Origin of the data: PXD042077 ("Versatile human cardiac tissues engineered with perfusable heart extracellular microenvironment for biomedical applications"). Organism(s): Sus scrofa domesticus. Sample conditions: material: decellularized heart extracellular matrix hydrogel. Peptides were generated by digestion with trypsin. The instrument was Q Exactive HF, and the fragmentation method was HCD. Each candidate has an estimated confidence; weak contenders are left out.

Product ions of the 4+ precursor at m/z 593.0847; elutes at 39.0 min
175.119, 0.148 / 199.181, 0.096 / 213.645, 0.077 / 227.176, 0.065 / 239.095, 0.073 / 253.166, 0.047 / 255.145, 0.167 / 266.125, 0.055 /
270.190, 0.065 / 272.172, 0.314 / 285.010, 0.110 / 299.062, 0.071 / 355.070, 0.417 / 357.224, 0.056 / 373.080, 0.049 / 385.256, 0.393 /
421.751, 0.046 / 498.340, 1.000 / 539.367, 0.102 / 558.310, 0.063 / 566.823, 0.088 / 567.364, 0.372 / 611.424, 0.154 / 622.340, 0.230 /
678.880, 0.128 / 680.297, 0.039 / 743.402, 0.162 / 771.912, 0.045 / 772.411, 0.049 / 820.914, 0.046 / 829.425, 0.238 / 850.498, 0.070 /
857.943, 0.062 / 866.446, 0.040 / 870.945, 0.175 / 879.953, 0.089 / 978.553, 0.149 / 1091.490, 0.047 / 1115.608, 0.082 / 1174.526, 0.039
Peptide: LRSPLPWQHQLEGDTLIIPR, confident
Modifications: none
Elemental formula: C108H173N31O29
Backbone bonds with an ion: 16 of 19
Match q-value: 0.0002
Residues whose order the peaks leave open: L1-R2, P4-L5, P6-W7
Peak assignments:
175.119: y1
272.172: y2
385.256: y3
498.340: y4
611.424: y5
270.190: b2
357.224: b3
567.364: b5
850.498: b7
978.553: b8
1115.608: b9
558.310: b9++
622.340: b10++
678.880: b11++
743.402: b12++
771.912: b13++
829.425: b14++
879.953: b15++
255.145: y2-NH3
253.166: b2-NH3
820.914: b14-NH3++
870.945: b15-H2O++
539.367: a5
199.181: int. LI-CO
227.176: int. LI
266.125: int. QH
772.411: b13++ isotope